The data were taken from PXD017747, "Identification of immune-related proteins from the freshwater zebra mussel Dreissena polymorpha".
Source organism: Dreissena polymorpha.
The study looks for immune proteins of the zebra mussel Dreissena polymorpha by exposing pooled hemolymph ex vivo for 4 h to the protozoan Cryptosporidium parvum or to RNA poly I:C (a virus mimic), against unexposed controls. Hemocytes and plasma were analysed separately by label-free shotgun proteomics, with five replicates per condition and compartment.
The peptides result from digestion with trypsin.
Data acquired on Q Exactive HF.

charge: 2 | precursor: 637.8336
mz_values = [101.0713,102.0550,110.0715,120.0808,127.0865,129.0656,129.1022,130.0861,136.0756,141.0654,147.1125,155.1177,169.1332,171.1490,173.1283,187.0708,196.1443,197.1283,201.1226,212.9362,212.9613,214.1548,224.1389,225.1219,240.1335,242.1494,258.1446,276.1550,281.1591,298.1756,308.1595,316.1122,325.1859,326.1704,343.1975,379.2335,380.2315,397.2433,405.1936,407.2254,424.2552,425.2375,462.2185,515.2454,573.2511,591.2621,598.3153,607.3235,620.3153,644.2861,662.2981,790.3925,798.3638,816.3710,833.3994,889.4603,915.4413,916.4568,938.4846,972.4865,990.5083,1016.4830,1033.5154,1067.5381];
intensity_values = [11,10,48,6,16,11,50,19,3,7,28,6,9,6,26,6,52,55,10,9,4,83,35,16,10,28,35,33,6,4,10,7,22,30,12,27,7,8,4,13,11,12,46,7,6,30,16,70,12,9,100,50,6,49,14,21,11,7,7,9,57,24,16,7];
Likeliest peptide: QLTVK[+43.0058]AEGEEK [90%]
Intensity explained: 58%
Source protein: Uncharacterized protein (DPMN_108715, A0A9D4K9F4)
Observed mass: 1273.653 Da
Fragment annotation: 147.11 is y1 | 276.16 is y2 | 405.19 is y3 | 462.22 is y4 | 591.26 is y5 | 662.30 is y6 | 833.40 is y7 | 1033.52 is y9 | 242.15 is b2 | 343.20 is b3 | 407.23 is b7^2 | 129.10 is y1-H2O | 130.09 is y1-NH3 | 258.14 is y2-H2O | 573.25 is y5-H2O | 644.29 is y6-H2O | 816.37 is y7-NH3 | 915.44 is y8-NH3 | 1016.48 is y9-NH3 | 224.14 is b2-H2O | 225.12 is b2-NH3 | 325.19 is b3-H2O | 326.17 is b3-NH3 | 424.26 is b4-H2O | 425.24 is b4-NH3 | 101.07 is a1 | 214.15 is a2 | 173.13 is internal TV-CO | 187.07 is internal EG | 201.12 is internal TV | 316.11 is internal EGE | 102.06 is imm E